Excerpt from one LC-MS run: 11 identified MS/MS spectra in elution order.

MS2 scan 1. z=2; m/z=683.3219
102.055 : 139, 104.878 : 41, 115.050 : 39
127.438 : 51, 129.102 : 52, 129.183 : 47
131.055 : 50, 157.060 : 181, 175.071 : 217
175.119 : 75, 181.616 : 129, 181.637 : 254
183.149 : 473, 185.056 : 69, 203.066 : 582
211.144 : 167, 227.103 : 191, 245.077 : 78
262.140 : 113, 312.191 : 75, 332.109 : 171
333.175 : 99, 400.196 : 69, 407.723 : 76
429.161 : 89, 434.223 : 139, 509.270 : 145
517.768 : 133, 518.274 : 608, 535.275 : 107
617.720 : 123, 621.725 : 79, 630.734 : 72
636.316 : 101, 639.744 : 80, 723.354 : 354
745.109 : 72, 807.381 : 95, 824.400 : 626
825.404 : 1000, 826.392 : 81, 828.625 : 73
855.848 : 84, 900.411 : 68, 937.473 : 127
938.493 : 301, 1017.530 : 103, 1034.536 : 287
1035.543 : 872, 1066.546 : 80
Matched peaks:
  824.400 y8
  203.066 b2
  723.354 y7
  1034.536 y10
  175.071 a2
  332.109 b3
  434.223 y4
  102.055 immonium E
  517.768 y10²⁺
  937.473 y9
  262.140 y2
  535.275 y5
  1017.530 y10-NH3
  636.316 y6
  333.175 y3
  807.381 y8-NH3
  429.161 b4
  312.191 internal PIT
  185.056 b2-H2O
  129.102 y1-H2O
Peptide call: SDEPITSTTTADK
Match confidence: 0.99

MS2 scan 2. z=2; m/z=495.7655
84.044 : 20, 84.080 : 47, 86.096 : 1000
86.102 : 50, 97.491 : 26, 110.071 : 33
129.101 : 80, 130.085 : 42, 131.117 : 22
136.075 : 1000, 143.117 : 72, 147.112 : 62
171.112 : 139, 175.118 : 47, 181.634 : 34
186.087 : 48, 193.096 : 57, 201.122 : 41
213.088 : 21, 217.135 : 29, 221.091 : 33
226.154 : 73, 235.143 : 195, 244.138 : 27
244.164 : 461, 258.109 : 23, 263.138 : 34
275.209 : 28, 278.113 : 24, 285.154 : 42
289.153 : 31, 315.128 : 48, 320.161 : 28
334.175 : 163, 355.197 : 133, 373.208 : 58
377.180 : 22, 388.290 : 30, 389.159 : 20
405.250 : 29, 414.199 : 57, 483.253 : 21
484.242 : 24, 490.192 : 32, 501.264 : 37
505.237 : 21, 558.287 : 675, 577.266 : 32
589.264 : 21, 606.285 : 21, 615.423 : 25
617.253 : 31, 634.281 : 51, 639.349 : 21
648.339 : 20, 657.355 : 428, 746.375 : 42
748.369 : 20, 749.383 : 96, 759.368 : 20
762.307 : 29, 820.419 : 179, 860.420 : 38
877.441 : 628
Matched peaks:
  86.096 immonium L/I
  136.075 immonium Y
  558.287 y5
  877.441 y8
  244.164 y2
  657.355 y6
  235.143 internal YV-CO
  820.419 y7
  334.175 b3
  171.112 b2
  355.197 y3-H2O
  129.101 y1-H2O
  226.154 y2-H2O
  143.117 a2
  147.112 y1
  373.208 y3
  414.199 internal VGQE
  193.096 internal GY-CO
  186.087 internal GQ
  315.128 internal GQE
  84.080 immonium K-NH3
  285.154 internal VGQ
  130.085 y1-NH3
  860.420 y8-NH3
  501.264 y4
  263.138 internal YV
  221.091 internal GY
  320.161 internal GYV
  484.242 y4-NH3
  258.109 internal QE
  377.180 internal GYVG
  483.253 y4-H2O
  639.349 y6-H2O
  84.044 immonium E-H2O
Peptide call: IGYVGQEPK
Match confidence: 0.99

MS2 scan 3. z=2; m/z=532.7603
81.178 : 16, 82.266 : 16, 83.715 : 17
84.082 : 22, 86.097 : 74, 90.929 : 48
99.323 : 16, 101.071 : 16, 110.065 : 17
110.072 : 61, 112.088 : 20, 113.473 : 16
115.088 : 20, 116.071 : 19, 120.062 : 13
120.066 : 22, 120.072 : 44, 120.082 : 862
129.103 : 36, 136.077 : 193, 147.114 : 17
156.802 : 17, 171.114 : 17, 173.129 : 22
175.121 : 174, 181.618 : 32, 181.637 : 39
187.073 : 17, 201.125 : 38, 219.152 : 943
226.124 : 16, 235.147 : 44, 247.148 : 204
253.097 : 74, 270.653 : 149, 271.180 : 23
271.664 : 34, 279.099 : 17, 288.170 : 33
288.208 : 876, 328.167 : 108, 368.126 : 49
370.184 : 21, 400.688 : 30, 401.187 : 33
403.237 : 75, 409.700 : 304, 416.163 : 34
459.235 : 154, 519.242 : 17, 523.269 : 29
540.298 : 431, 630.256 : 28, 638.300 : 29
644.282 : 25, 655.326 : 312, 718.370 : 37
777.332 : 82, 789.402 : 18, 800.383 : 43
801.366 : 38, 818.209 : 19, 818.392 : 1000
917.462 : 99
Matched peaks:
  818.392 y6
  219.152 a2
  288.208 y2
  120.082 immonium F
  540.298 y4
  655.326 y5
  409.700 y6²⁺
  247.148 b2
  136.077 immonium Y
  175.121 y1
  459.235 y7²⁺
  270.653 y4²⁺
  328.167 y5²⁺
  917.462 y7
  777.332 b6
  403.237 y3
  253.097 internal DH
  86.097 immonium L/I
  110.072 immonium H
  368.126 internal DHD
  800.383 y6-H2O
  801.366 y6-NH3
  416.163 internal YDH
  401.187 y6-NH3²⁺
  523.269 y4-NH3
  638.300 y5-NH3
  271.180 y2-NH3
  112.088 immonium R-NH3
Peptide call: FVYDHDIR
Match confidence: 0.99

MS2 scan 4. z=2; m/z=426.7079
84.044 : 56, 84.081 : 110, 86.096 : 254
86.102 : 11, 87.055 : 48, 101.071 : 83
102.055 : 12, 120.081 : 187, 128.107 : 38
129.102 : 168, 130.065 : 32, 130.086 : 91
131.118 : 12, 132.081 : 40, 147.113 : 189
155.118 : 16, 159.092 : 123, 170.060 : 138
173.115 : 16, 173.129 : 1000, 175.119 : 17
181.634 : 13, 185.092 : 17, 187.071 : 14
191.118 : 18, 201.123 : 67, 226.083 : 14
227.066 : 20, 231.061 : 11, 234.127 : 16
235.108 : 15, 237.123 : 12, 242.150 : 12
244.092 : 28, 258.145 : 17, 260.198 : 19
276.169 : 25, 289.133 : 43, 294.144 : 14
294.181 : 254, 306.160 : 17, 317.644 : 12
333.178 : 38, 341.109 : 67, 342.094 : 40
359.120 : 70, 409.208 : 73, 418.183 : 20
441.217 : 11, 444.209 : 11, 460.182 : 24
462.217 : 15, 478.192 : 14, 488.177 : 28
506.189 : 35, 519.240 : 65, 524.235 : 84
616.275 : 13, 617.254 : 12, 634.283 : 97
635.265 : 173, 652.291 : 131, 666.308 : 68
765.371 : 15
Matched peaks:
  173.129 a2
  86.096 immonium L/I
  294.181 y2
  147.113 y1
  120.081 immonium F
  635.265 y5-NH3
  129.102 y1-H2O
  652.291 y5
  84.081 immonium K-NH3
  634.283 y5-H2O
  130.086 y1-NH3
  524.235 y4
  101.071 immonium Q
  409.208 y3
  359.120 internal QDD
  201.123 b2
  84.044 immonium Q-NH3
  506.189 internal QDDF
  244.092 internal QD
  276.169 y2-H2O
  765.371 y6
  242.150 internal LQ
  317.644 y5-H2O²⁺
  444.209 b4
  231.061 internal DD
Peptide call: SLQDDFK
Match confidence: 0.99

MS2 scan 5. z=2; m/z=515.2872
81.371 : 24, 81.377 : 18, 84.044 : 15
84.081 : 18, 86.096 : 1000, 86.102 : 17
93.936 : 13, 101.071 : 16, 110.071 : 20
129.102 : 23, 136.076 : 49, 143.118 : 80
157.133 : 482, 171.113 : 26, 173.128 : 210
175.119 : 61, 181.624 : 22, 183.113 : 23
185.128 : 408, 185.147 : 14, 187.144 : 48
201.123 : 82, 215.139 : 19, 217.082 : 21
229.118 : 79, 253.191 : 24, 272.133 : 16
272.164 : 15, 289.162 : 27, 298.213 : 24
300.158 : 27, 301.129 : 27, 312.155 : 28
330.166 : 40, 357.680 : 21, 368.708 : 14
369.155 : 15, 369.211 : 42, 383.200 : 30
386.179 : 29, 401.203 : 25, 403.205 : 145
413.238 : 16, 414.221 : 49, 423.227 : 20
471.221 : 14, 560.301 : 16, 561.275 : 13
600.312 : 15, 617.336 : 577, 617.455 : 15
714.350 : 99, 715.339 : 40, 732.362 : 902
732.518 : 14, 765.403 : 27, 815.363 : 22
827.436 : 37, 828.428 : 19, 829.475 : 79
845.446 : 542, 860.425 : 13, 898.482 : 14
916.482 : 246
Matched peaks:
  86.096 immonium L/I
  732.362 y6
  617.336 y5
  845.446 y7
  157.133 a2
  185.128 b2
  916.482 y8
  403.205 y3
  714.350 y6-H2O
  201.123 internal ID-CO
  229.118 internal ID
  175.119 y1
  414.221 y7-H2O²⁺
  187.144 internal TL-CO
  715.339 y6-NH3
  330.166 internal IDT
  827.436 y7-H2O
  386.179 y3-NH3
  312.155 internal IDT-H2O
  300.158 internal AID
  289.162 y2
  401.203 internal AIDT
  298.213 b3
  217.082 internal DT
  357.680 y6-H2O²⁺
  423.227 y7²⁺
  215.139 internal TL
  828.428 y7-NH3
  413.238 b4
  272.133 y2-NH3
  600.312 y5-NH3
  898.482 y8-H2O
Peptide call: LAIDTLNNR
Match confidence: 0.99

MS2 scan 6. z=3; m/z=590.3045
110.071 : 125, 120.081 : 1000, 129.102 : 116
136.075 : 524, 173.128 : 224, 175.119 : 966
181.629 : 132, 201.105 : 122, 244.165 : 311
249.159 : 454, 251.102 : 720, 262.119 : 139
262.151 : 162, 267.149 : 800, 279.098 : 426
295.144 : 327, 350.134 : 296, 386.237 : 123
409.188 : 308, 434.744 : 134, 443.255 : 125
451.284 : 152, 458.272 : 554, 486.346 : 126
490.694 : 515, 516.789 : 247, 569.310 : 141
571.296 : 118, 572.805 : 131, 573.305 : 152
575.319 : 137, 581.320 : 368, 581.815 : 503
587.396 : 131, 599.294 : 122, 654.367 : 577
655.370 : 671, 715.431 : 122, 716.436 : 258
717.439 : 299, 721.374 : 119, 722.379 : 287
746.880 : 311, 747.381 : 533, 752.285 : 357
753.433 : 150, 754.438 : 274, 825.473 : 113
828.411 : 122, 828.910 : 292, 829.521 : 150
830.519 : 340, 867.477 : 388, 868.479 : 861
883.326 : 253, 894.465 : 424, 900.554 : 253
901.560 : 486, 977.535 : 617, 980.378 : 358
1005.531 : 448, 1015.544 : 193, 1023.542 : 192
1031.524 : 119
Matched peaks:
  747.381 y13²⁺ 13C
  136.075 immonium Y
  249.159 a2
  894.465 y8
  746.880 y13²⁺
  244.165 y2
  569.310 y5
  575.319 b5
  110.071 immonium H
  828.411 y14²⁺
  1031.524 y9
  129.102 y1-H2O
Peptide call: IYGLQYHPEVTHSPK
Match confidence: 0.90

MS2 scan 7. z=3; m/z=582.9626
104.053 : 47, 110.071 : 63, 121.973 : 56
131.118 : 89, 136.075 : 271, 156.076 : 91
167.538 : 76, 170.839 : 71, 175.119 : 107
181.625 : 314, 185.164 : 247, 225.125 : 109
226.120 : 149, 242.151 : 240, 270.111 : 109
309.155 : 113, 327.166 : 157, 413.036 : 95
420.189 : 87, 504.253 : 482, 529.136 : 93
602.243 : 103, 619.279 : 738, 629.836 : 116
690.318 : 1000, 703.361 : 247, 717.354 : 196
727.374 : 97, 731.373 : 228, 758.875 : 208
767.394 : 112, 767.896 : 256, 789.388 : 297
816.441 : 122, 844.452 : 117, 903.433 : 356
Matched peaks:
  690.318 y7
  619.279 y6
  504.253 y5
  903.433 y9
  789.388 y8
  136.075 immonium Y
  242.151 b2
  731.373 b6
  717.354 internal PQTYLN
  327.166 internal PQT
  226.120 internal QP
  844.452 b7
  309.155 internal PQT-H2O
  225.125 b2-NH3
  175.119 y1
Peptide call: IQPQTYLNVADNSGAR
Match confidence: 0.99

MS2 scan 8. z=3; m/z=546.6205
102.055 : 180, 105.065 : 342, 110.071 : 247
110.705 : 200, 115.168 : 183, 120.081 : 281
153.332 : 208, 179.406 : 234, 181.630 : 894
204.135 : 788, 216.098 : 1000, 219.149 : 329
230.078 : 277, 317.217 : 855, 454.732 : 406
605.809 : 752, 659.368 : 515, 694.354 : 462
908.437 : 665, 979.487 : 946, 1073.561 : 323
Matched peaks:
  216.098 b2
  979.487 b9
  317.217 y3
  204.135 y2
  605.809 y12²⁺
  908.437 b8
  659.368 y7
  694.354 b6
  454.732 b8²⁺
  1073.561 y11
  230.078 internal GGD
  110.071 immonium H
  102.055 immonium E
Peptide call: SQLVHEVDALGGDIGK
Match confidence: 0.99

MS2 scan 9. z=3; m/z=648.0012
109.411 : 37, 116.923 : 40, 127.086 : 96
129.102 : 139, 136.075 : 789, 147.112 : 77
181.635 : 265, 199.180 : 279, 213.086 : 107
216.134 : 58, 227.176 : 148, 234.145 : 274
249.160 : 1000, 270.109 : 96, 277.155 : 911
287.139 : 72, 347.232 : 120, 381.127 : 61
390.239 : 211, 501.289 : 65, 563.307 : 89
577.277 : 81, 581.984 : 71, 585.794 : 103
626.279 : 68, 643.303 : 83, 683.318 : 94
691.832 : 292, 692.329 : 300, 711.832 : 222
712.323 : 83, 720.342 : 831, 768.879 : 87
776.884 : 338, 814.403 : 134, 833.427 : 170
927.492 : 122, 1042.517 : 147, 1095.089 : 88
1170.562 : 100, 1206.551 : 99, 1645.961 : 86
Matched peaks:
  249.160 a2
  277.155 b2
  720.342 y13²⁺
  136.075 immonium Y
  776.884 y14²⁺
  692.329 y12²⁺ 13C
  691.832 y12²⁺
  199.180 internal LL-CO
  234.145 y2
  711.832 y13-NH3²⁺
  390.239 b3
  833.427 y15²⁺
  227.176 internal LL
  1042.517 y9
  129.102 y1-H2O
  814.403 y7
  927.492 y8
  347.232 y3
  213.086 internal PD
  585.794 y10²⁺
  1170.562 y10
  270.109 internal GPD
  683.318 y12-NH3²⁺
  563.307 y5
  643.303 y11²⁺
  577.277 y10-NH3²⁺
  147.112 y1
  216.134 y2-H2O
Peptide call: YLLLGPDQDLNHSEISK
Match confidence: 0.99

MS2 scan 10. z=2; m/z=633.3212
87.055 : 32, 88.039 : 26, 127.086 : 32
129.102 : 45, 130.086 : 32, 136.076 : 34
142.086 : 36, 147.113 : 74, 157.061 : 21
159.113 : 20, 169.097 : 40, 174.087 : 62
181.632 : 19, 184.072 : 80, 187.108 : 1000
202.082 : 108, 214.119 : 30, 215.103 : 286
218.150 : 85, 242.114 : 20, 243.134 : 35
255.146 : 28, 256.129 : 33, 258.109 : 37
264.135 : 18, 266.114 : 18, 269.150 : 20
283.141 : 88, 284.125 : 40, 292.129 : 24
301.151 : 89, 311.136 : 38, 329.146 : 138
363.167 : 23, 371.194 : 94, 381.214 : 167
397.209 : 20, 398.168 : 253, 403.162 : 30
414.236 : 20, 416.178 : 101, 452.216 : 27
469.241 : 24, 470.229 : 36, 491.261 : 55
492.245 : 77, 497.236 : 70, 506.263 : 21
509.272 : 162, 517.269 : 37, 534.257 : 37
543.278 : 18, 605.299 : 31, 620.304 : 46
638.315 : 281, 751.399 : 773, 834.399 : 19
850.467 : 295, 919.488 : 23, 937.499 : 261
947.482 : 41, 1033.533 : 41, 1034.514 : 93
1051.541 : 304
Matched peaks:
  187.108 a2
  751.399 y6
  1051.541 y9
  850.467 y7
  215.103 b2
  638.315 y5
  937.499 y8
  398.168 b4-H2O
  381.214 y3
  509.272 y4
  329.146 b3
  202.082 internal NS
  416.178 b4
  371.194 internal LEQ
  1034.514 y9-NH3
  301.151 a3
  218.150 y2
  184.072 internal NS-H2O
  492.245 y4-NH3
  147.113 y1
  497.236 b5-H2O
  174.087 internal NS-CO
  491.261 y4-H2O
  620.304 y5-H2O
  129.102 y1-H2O
  1033.533 y9-H2O
  311.136 b3-H2O
  517.269 y9-H2O²⁺
  534.257 internal LEQY
  258.109 internal EQ
  243.134 internal LE
  136.076 immonium Y
  87.055 immonium N
  130.086 y1-NH3
  214.119 internal VN
  88.039 a1
  292.129 internal QY
  919.488 y8-H2O
  363.167 internal QYA
  414.236 internal NSVL
  264.135 internal QY-CO
Peptide call: DVNSVLEQYAK
Match confidence: 0.99

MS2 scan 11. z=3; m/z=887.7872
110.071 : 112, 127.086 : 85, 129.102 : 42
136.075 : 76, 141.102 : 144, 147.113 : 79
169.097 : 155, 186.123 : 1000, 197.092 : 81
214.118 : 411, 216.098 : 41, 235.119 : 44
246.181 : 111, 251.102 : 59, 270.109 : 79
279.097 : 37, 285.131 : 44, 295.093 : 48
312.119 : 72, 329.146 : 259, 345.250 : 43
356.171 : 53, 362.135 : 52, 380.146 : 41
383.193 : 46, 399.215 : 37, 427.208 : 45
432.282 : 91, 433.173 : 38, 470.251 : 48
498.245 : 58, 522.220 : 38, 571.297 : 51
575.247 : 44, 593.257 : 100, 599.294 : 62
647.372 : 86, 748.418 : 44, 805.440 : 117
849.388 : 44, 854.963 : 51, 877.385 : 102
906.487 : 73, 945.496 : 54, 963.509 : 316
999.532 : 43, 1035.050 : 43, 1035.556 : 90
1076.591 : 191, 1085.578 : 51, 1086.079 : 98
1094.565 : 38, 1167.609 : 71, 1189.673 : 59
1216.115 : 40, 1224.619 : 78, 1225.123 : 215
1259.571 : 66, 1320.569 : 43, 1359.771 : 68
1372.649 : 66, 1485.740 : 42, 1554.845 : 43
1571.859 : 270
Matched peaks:
  186.123 a2
  214.118 b2
  963.509 y10
  1571.859 y16
  329.146 b3
  1225.123 y24²⁺ 13C
  1076.591 y11
  805.440 y8
  110.071 immonium H
  246.181 y2
  593.257 b5
  1086.079 y22²⁺ 13C
  432.282 y4
  1035.556 y21²⁺ 13C
  647.372 y6
  197.092 b2-NH3
  270.109 internal PDG
  147.113 y1
  1224.619 y24²⁺
  136.075 immonium Y
  906.487 y9
  312.119 b3-NH3
  1359.771 y14
  1189.673 y12
  251.102 internal DY-CO
  945.496 y10-H2O
  356.171 internal AFH
  362.135 internal DYT-H2O
  1085.578 y22²⁺
  854.963 y17²⁺
  383.193 internal PDGL
  427.208 internal AAFH
  575.247 b5-H2O
  235.119 internal HP
  748.418 y7
  345.250 y3
  1035.050 y21²⁺
  999.532 y20²⁺
  1554.845 y16-NH3
  129.102 y1-H2O
  380.146 internal DYT
  216.098 internal SQ
  1216.115 y24-NH3²⁺
  279.097 internal DY
Peptide call: NVDYTAAAFHPDGLILGTGTSQSVVK
Match confidence: 0.99

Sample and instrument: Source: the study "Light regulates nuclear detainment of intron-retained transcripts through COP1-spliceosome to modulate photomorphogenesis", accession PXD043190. The sample comes from Arabidopsis thaliana. Immunoprecipitation of tagged DCS proteins, on-bead Lys-C/trypsin digestion, StageTip cleanup; Easy-nLC 1200 with a 35 cm C18 column, 75 min gradient; Orbitrap Eclipse DDA with HCD fragmentation and ion-trap MS2. Sample details: genotype: DCS3 overexpression (HA tag); treatment: immunoprecipitation bait DCS3 (HA tag). The peptides result from digestion with trypsin. The technique used to fragment the peptides was HCD.